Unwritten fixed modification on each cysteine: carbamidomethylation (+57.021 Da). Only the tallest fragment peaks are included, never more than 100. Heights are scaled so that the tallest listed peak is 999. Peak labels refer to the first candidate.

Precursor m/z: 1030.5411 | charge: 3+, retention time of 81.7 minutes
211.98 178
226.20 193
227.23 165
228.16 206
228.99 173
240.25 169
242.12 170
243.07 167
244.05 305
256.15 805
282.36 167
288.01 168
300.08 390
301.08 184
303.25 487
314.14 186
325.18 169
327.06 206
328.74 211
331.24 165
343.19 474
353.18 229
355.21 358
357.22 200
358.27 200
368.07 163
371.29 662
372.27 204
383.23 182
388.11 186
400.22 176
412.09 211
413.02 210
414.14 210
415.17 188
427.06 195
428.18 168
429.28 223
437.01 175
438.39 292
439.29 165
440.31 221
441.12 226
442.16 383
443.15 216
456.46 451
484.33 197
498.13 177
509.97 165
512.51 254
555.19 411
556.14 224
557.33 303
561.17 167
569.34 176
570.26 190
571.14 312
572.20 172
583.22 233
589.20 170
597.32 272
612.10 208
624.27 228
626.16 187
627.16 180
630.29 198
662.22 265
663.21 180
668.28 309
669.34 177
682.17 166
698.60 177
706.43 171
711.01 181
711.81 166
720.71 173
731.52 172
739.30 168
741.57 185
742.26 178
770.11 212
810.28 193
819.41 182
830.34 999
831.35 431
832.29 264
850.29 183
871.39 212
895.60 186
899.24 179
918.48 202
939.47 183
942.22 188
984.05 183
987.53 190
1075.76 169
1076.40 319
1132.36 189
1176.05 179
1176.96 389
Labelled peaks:
303.25,y2 +KR
662.22,y5 +PFD
830.34,y7 +PA
918.48,y16++
1076.40,y19++ +VSE
1176.05,y21++ +SL
256.15,b3 +IAA
355.21,b4 +V
555.19,b6 +EA
668.28,b7 +I
739.30,b8 +A
939.47,b10 +SL
669.34,b7 M+1
831.35,y7 M+1
Peptide matches:
1) IAAVEAIASLVSEDELSADYVIPAPFDKR, probability 90%
Modified residues: none; Elemental formula: C139H221N33O46; Theoretical neutral mass: 3088.5968 Da; Precursor mass error: +1.5 ppm; Explained intensity: 22%; Bonds covered: 10 of 28; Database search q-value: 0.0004; Protein: Bifunctional malic/malolactic enzyme (ytsJ, O34962); Protein positions: 342-370; Taxon: Bacillus subtilis; Order taken from the database: I1-A3, E5-A6, S9-L10, V11-E13, D14-I22, P23-A24, P25-D27, K28-R29

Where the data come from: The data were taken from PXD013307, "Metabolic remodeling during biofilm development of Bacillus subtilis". Species: Bacillus subtilis subsp. subtilis NCIB 3610 = ATCC 6051 = DSM 10. Recorded for this sample: strain: NCIB 3610; material: pellicle biofilm cells; time: 32 h. Protease: trypsin. Fragmented by HCD. Expect fragment mass errors of up to 0.5 m/z.